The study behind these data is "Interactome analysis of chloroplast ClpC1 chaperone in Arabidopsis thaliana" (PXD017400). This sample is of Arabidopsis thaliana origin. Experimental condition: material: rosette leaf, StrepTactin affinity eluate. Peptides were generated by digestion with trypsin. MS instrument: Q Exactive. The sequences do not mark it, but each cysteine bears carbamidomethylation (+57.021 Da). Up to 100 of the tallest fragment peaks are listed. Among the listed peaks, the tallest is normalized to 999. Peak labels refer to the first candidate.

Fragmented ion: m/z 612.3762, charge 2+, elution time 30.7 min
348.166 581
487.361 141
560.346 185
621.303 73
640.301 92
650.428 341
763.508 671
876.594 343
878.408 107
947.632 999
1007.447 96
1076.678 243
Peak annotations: y4 487.361 | y5 650.428 | y6 763.508 | y7 876.594 | y8 947.632 | y9 1076.678
ID: FEAIIYVLKK
Reliability: 0.99
Other candidates: nothing close
Modified residues: none
Bond coverage: 6 of 9
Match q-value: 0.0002
Measured neutral mass: 1222.738 Da
Residues the ladder does not order: V7-K10